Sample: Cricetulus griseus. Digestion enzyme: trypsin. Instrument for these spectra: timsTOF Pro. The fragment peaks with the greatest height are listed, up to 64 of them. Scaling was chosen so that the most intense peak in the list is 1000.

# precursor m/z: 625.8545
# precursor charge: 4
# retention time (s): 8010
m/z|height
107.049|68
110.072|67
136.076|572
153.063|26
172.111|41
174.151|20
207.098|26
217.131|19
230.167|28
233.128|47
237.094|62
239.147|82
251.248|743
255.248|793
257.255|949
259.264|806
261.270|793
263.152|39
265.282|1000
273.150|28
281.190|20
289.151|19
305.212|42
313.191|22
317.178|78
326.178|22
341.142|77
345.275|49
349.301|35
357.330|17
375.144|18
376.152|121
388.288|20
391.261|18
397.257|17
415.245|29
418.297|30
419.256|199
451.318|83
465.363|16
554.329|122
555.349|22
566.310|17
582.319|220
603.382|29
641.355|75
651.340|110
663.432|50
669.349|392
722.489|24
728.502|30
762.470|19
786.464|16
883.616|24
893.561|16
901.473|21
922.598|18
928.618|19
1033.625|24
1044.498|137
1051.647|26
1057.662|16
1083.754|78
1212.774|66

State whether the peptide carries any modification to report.
The answer is yes: a TMTpro tag on the N-terminus, a TMTpro tag on K12 and a TMTpro tag on K13.

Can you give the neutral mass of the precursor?
The calculation (m/z − 1.00728) × 4 returns 2499.389 Da.

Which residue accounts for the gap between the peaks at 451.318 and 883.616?
The distance between the peaks is 432.298, which fits the residue mass of lysine (K) with a TMTpro tag, 432.302.

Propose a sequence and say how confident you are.
(tmtpro)-NYSPYDMLESIK(tmtpro)K(tmtpro) (confidence 99%)

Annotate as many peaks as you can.
451.32 y1, 883.62 y2, 1212.77 y5, 663.43 y6++, 786.46 y8++, 419.26 b1, 582.32 b2, 669.35 b3, 1044.50 b6, 651.34 b3-H2O, 391.26 a1, 554.33 a2, 641.36 a3, 136.08 Y immonium, 305.21 cleaved tag

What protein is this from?
Annexin (Anxa2, A0A8C2QG32), residues 234 to 246.